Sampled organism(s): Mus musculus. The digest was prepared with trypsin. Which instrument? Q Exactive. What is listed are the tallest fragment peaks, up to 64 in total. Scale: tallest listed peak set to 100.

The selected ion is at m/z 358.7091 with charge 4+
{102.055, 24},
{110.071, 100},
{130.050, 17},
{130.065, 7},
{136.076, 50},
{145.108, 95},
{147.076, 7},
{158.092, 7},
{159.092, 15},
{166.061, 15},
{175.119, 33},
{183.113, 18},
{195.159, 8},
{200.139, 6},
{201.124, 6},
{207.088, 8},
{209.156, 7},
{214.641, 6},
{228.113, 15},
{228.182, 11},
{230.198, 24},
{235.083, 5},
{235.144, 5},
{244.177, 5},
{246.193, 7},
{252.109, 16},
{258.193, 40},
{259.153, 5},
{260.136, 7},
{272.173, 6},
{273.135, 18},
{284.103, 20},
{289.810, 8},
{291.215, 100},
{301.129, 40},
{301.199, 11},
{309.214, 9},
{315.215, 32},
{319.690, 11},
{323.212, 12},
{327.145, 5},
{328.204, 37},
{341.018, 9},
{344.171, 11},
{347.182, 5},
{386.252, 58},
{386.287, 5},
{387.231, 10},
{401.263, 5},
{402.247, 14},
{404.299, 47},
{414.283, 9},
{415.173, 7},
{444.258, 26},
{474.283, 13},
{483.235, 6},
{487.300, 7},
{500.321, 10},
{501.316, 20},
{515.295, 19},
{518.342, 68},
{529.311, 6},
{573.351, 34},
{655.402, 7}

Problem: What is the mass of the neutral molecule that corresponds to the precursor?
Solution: The expression (m/z − 1.00728) × 4 evaluates to 1430.807 Da.

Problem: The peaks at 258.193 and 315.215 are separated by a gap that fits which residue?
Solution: Measured gap 57.022 versus residue mass 57.021: a match to glycine (G).

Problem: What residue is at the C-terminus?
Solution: K, lysine.

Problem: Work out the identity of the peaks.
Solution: 102.055 imm(E); 110.071 imm(H); 136.076 imm(Y); 145.108 cleaved tag; 230.198 a(1); 252.109 internal HN; 258.193 b(1); 273.135 internal YH-CO; 291.215 y(1); 301.129 internal YH; 315.215 b(2); 319.690 y(4)-NH3++; 328.204 y(4)++; 386.252 b(3); 386.287 y(2)-H2O; 404.299 y(2); 415.173 internal YHN; 487.300 a(4); 501.316 y(3)-NH3; 515.295 b(4); 518.342 y(3); 655.402 y(4)

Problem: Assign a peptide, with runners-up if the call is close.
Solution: [iTRAQ4plex]-IGAEVYHNLK[iTRAQ4plex]
Match confidence: confident

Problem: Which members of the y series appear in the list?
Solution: y1, y2, y3 and y4.

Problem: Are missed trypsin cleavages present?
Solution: None were missed.